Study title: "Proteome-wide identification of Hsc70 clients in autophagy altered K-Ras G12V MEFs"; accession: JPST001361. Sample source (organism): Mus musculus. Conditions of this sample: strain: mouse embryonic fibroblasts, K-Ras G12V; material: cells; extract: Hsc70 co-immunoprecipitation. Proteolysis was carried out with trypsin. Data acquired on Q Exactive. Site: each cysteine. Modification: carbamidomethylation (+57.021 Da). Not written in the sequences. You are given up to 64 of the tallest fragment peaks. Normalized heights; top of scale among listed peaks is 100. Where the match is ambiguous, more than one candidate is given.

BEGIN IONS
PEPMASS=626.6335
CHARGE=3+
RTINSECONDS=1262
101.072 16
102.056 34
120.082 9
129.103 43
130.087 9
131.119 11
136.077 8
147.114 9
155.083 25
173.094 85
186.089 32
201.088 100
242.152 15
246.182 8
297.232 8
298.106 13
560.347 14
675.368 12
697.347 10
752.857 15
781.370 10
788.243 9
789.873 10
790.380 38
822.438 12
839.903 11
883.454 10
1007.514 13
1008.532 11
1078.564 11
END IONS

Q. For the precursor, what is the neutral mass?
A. 1876.879 Da, from (m/z − 1.00728) × 3.

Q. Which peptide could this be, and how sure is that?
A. AEVGQEGEAGQFDGEKVK
Reliability: almost certain
Competing matches: none found

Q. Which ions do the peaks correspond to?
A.
- 101.072: Q immonium
- 102.056: E immonium
- 120.082: F immonium
- 129.103: y(1)-H2O
- 130.087: y(1)-NH3
- 147.114: y(1)
- 173.094: a(2)
- 186.089: GQ internal
- 201.088: b(2)
- 246.182: y(2)
- 560.347: y(5)
- 675.368: y(6)
- 697.347: y(13)++
- 752.857: y(14)-NH3++
- 781.370: y(15)-NH3++
- 789.873: y(15)++
- 822.438: y(7)
- 1007.514: y(9)
- 1078.564: y(10)

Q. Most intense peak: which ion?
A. The peak at m/z 201.088 is the ion b(2), which here means the first 2 residues (AE), charge 1+.

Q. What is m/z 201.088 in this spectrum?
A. Ion b(2) is the peak at m/z 201.088: the first 2 residues (AE), charge 1+.

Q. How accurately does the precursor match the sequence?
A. Expected m/z 626.6340; deviation -0.9 ppm.